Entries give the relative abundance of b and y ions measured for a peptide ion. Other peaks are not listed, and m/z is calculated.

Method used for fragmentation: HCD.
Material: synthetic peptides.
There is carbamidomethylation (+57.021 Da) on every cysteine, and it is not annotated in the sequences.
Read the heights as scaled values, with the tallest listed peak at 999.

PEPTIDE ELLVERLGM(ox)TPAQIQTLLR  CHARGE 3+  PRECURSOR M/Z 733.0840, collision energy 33
175.119 369 y1
243.134 684 b2
288.203 174 y2
356.218 225 b3
401.287 131 y3
427.261 115 b7 2+
502.335 410 y4
520.317 376 y9 2+
584.329 67 b5
630.393 896 y5
740.430 130 b6
743.477 742 y6
807.461 156 y14 2+
853.514 82 b7
871.536 531 y7
871.983 613 y15 2+
921.517 934 y16 2+
942.573 342 y8
978.059 999 y17 2+
1039.626 883 y9
1158.619 265 b10

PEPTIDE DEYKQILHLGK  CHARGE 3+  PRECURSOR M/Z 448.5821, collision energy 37
147.113 615 y1
204.134 991 y2
227.642 266 y4 2+
245.077 464 b2
317.218 877 y3
408.140 145 b3
454.277 999 y4
536.235 110 b4
550.335 146 y9 2+
567.361 429 y5
664.294 438 b5
680.445 277 y6
777.378 214 b6
808.504 219 y7

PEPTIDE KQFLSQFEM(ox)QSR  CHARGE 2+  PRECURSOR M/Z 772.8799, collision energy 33
175.119 659 y1
257.161 657 b2
262.151 225 y2
390.210 223 y3
404.229 466 b3
514.727 35 y8 2+
517.313 342 b4
537.245 248 y4
604.345 113 b5
666.288 311 y5
813.356 491 y6
941.415 289 y7
1008.515 68 b8
1028.447 999 y8
1141.531 523 y9
1288.599 631 y10
1416.658 114 y11